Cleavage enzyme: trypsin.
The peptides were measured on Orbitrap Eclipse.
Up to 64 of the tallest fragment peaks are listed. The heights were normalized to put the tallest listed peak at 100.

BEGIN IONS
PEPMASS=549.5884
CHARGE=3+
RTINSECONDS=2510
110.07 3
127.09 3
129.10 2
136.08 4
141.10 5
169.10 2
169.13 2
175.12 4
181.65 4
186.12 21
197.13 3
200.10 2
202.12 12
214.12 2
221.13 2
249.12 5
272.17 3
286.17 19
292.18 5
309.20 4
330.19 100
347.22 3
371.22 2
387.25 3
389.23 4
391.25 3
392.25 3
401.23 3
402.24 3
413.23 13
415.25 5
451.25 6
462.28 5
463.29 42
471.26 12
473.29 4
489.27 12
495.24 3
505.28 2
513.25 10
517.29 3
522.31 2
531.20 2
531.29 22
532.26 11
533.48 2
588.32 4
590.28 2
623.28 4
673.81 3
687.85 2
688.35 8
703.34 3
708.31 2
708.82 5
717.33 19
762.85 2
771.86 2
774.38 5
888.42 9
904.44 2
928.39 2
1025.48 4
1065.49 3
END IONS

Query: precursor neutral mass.
The expression (m/z − 1.00728) × 3 evaluates to 1645.743 Da.

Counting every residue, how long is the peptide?
The peptide has 15 residues.

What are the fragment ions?
175.12 = y(1) +R, 402.24 = y(3) +LN, 473.29 = y(4) +A, 588.32 = y(5) +D, 703.34 = y(6) +D, 774.38 = y(7) +A, 888.42 = y(8) +N, 1025.48 = y(9) +H, 513.25 = y(9)²⁺, 623.28 = y(11)²⁺ +GY, 673.81 = y(12)²⁺ +T, 717.33 = y(13)²⁺ +S, 214.12 = b(2) +NV, 708.31 = y(13)-H2O²⁺, 708.82 = y(13)-NH3²⁺, 186.12 = a(2), 110.07 = Imm-H, 136.08 = Imm-Y

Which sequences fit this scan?
NVSTGYHNADDALNR, 0.99

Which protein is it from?
Probable long-chain-fatty-acid--AMP ligase FadD30 (fadD30, P9WQ57), residues 412 to 426.

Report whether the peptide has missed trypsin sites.
No site was missed.

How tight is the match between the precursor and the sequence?
We calculate m/z 549.5888, so the error is -0.7 ppm.

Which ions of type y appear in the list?
y1, y3, y4, y5, y6, y7, y8, y9, y11, y12 and y13.